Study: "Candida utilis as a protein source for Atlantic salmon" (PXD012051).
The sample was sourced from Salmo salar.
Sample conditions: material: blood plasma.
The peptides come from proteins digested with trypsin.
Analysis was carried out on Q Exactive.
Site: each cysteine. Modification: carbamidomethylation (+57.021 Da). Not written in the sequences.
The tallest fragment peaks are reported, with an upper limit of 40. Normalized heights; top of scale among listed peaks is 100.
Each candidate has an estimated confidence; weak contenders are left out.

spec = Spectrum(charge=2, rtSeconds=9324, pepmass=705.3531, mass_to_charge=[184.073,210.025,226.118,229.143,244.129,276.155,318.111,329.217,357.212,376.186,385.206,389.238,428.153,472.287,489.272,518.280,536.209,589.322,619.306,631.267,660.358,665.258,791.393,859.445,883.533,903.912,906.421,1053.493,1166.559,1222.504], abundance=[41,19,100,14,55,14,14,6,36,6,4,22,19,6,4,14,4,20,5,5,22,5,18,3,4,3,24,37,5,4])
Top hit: [Carbamyl]-SLLFDMAAEIEK (prob. 90%)
Cleavages seen: 9 of 11
From protein: Angiotensinogen (ANGT, B5X4A7)
Residues: 368-379
Neutral mass: 1408.692 Da
Labelled peaks:
226.118 → b(2)-H2O
244.129 → b(2)
276.155 → y(2)
318.111 → int DMA
329.217 → a(3)
357.212 → b(3)
376.186 → int LFD
385.206 → int AAEI
389.238 → y(3)
489.272 → int LLFD
518.280 → y(4)
589.322 → y(5)
619.306 → b(5)
660.358 → y(6)
791.393 → y(7)
906.421 → y(8)
1053.493 → y(9)